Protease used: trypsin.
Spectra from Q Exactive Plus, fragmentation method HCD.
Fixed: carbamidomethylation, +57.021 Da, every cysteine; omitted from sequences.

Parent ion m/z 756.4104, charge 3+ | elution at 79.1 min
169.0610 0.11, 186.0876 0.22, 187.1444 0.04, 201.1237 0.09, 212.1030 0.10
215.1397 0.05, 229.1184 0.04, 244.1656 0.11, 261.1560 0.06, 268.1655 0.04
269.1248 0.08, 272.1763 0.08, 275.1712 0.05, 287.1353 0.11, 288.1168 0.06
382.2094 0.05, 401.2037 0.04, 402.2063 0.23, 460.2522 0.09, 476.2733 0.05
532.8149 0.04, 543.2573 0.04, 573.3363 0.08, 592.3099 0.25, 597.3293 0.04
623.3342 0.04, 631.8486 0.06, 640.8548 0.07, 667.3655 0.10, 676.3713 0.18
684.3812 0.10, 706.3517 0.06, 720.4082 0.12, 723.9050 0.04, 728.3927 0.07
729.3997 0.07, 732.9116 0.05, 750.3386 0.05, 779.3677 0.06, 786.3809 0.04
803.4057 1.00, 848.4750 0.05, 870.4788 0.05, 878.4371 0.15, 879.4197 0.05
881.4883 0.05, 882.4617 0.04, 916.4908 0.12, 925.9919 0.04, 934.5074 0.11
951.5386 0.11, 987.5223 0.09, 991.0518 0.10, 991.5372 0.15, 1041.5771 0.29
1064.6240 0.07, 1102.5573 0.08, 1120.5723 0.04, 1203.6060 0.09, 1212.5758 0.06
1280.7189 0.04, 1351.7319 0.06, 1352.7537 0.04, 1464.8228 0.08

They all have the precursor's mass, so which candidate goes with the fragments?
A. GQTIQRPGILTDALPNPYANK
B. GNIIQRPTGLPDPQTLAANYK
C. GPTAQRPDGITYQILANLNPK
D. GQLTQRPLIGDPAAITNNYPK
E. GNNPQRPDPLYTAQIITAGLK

The answer is A.

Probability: 99%
Explained peaks: b2-NH3 = 169.0610, b2 = 186.0876, int TI-CO = 187.1444, int PN = 212.1030, int TI = 215.1397, y2 = 261.1560, int PGI = 268.1655, b3-H2O = 269.1248, b3 = 287.1353, b4-H2O = 382.2094, int LTDA = 401.2037, y7++ = 402.2063, b9++ = 476.2733, b10++ = 532.8149, int PNPYA = 543.2573, y5 = 592.3099, int PGILTD = 597.3293, b12-H2O++ = 631.8486, b12++ = 640.8548, b13++ = 676.3713, b6 = 684.3812, y6 = 706.3517, b14-H2O++ = 723.9050, b14++ = 732.9116, y7-NH3 = 786.3809, y7 = 803.4057, y16++ = 870.4788, y8 = 916.4908, y17-NH3++ = 925.9919, y17++ = 934.5074, b9 = 951.5386, y9 = 987.5223, y18++ = 991.0518, y19++ = 1041.5771, b10 = 1064.6240, y10 = 1102.5573, y11 = 1203.6060, b13 = 1351.7319, b14 = 1464.8228